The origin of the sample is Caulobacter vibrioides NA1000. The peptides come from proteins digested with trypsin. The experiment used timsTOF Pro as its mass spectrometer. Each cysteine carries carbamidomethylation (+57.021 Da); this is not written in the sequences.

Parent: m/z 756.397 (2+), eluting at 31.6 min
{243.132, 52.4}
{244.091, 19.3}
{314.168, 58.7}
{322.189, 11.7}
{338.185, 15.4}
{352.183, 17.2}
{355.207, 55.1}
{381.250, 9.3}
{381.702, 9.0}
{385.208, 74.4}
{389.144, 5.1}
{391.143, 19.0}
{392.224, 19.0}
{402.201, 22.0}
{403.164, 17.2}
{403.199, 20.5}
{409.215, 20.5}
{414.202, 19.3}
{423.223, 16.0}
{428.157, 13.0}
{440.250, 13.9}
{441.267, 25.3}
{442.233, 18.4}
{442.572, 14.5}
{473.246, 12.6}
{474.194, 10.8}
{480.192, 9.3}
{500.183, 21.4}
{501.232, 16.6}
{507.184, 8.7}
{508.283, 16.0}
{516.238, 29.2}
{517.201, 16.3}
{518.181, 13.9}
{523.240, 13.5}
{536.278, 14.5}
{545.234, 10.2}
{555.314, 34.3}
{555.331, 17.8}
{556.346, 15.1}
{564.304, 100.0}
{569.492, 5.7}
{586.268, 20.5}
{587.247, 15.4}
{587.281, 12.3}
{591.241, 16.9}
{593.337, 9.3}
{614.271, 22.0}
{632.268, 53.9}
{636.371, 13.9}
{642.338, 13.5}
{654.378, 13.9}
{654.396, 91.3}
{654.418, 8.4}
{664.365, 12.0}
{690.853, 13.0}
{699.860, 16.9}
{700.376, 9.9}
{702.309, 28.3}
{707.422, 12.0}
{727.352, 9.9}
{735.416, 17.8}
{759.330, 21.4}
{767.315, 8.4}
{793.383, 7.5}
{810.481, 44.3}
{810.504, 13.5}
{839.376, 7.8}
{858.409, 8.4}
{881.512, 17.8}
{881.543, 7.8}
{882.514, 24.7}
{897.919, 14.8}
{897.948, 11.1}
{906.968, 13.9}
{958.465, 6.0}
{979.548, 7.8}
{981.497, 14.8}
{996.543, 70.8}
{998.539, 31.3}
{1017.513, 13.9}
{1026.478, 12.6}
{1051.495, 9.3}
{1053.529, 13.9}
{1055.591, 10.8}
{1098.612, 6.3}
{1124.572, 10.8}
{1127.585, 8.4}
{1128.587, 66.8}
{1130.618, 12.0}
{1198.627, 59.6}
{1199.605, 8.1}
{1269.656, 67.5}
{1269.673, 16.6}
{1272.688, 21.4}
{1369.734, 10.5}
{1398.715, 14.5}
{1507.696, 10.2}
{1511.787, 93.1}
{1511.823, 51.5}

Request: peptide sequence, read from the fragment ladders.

The precursor has m/z 756.397 and charge 2+, which gives a neutral mass of 1510.779 Da.

y ladder from the C-terminus, baseline water + proton = 19.018:
y 355.207: +336.189 = an unassigned stretch
y 555.331: +200.124 = tentatively L/I + S, or T + V, order unknown
y 654.396: +99.065 = V
y 810.481: +156.085 = tentatively R, or G + V, order unknown
y 881.512: +71.031 = A
y 996.543: +115.031 = D
y 1127.585: +131.042 = M
y 1198.627: +71.042 = A
y 1269.656: +71.029 = A
y 1398.715: +129.059 = E
Subtract the last y ion from the whole peptide (MH+): 113.07 = L/I

b ions in order from the N-terminus, measured from a proton (1.007):
b2 243.132: +242.125 = tentatively E + L/I, or K + N, order unknown
b3 314.168: +71.036 = A
b4 385.208: +71.040 = A
b 702.309: +317.101 = tentatively M + W, order unknown
b 759.330: +57.021 = G
b 858.409: +99.079 = V

From these steps alone: LEAAMDAGVV(200.124 Da)(336.189 Da). Leu and Ile weigh the same, so both are written L.

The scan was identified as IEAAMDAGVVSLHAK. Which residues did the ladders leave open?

The gap of 200.124 is SL, calculated 200.116.
The gap of 336.189 is HAK, calculated 336.191.
Whole peptide: calculated 1510.781 Da, measured 1510.779.

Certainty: 99%
Fragment matches: 355.207 y3; 555.331 y5; 654.396 y6; 810.481 y8; 881.512 y9; 441.267 y9 2+; 996.543 y10; 1127.585 y11; 564.304 y11 2+; 1198.627 y12; 1269.656 y13; 1398.715 y14; 699.860 y14 2+; 243.132 b2; 314.168 b3; 385.208 b4; 702.309 b7; 759.330 b8; 858.409 b9; 338.185 y3-NH3; 636.371 y6-H2O; 690.853 y14-H2O 2+; 1026.478 b11-H2O; 1511.787 prec; 244.091 internal-DAG; 322.189 internal-LHA; 403.164 internal-EAAM